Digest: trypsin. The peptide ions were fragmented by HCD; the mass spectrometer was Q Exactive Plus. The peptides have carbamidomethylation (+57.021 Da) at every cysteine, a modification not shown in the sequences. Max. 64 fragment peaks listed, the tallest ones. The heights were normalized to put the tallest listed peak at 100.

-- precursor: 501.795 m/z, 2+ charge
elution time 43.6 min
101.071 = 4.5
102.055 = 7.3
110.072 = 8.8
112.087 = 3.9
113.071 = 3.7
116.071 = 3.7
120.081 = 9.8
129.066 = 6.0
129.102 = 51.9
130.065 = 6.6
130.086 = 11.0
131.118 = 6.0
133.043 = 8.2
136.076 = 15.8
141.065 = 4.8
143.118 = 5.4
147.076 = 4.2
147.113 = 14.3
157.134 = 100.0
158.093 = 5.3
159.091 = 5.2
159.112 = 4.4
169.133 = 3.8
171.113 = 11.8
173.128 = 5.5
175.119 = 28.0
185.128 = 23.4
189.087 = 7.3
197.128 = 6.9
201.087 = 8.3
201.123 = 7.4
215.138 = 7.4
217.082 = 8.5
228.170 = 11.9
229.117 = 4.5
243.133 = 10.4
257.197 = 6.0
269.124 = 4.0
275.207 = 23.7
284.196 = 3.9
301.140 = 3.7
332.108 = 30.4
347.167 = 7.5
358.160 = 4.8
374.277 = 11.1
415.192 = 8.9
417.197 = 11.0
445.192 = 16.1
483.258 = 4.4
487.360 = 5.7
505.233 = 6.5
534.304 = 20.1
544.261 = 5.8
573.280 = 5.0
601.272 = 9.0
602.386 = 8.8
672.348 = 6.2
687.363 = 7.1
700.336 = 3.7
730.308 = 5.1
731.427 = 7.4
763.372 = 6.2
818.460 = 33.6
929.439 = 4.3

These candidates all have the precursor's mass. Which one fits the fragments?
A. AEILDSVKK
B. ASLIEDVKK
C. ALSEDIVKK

It is C, ALSEDIVKK. Matches (b and y ions) = 4 for A, 4 for B and 8 for C.

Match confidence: almost certain, 99%
Peaks accounted for:
- 102.055: imm E
- 129.102: y1-H2O
- 130.086: y1-NH3
- 147.113: y1
- 157.134: a2
- 185.128: b2
- 257.197: y2-H2O
- 275.207: y2
- 332.108: int. SED
- 358.160: int. EDI
- 374.277: y3
- 445.192: int. LSED
- 487.360: y4
- 602.386: y5
- 731.427: y6
- 818.460: y7